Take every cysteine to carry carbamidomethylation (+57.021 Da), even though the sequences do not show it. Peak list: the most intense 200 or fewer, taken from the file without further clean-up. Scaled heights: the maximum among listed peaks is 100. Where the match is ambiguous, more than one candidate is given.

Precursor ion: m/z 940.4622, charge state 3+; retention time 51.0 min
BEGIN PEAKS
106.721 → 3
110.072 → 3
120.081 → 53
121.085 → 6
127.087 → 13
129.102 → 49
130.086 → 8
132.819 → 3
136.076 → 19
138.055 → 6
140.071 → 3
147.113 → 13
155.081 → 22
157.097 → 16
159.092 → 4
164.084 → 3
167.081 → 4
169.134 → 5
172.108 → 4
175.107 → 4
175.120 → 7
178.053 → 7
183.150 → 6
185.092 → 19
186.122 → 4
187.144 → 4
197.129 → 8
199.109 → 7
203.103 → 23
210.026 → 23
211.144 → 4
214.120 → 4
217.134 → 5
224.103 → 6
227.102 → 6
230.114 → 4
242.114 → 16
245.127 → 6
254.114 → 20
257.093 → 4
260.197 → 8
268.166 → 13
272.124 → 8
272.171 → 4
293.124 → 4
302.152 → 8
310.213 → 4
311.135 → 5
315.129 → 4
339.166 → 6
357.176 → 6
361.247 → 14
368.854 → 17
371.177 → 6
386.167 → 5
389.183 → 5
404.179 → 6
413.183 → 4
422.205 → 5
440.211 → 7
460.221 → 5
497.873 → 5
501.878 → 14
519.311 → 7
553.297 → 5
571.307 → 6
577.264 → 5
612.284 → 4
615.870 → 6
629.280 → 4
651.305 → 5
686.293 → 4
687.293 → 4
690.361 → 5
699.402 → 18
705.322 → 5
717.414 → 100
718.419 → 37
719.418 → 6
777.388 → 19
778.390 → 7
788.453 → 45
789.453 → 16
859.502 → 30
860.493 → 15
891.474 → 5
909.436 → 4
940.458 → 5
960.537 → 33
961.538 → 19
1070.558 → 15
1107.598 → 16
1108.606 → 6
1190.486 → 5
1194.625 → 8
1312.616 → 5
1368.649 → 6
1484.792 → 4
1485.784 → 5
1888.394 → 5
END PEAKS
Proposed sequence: TTSNPFGSTSGSLFGPSSFTAAPTGTTIK
Match probability: 0.90
Chemical formula: C124H191N31O44
Calculated monoisotopic mass: 2818.3661 Da
From protein: Nuclear pore complex protein Nup98-Nup96 (NUP98, P52948)
Organism: Homo sapiens
Neutral mass: 2818.365 Da
Peak assignments:
- 120.081: F immonium
- 121.085: F immonium iso1
- 127.087: internal GP-CO
- 129.102: y1-H2O
- 130.086: y1-NH3
- 147.113: y1
- 155.081: internal GP
- 175.107: a2
- 185.092: b2-H2O
- 199.109: internal PT
- 203.103: b2
- 217.134: internal PF-CO
- 224.103: internal GPS-H2O
- 242.114: internal GPS
- 245.127: internal PF
- 260.197: y2
- 272.124: b3-H2O
- 302.152: internal PFG
- 357.176: internal PTGT
- 361.247: y3
- 386.167: b4-H2O
- 389.183: internal PFGS
- 404.179: b4
- 519.311: y5
- 571.307: internal PTGTTI
- 577.264: internal PFGSTS
- 699.402: y7-H2O
- 705.322: b7
- 717.414: y7
- 718.419: y7 iso1
- 719.418: y7 iso2
- 788.453: y8
- 789.453: y8 iso1
- 859.502: y9
- 940.458: prec+++
- 960.537: y10
- 961.538: y10 iso1
- 1107.598: y11
- 1108.606: y11 iso1
- 1194.625: y12

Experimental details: Species: Homo sapiens. Conditions of this sample: material: ejaculated spermatozoa. The experiment used HCD for fragmentation.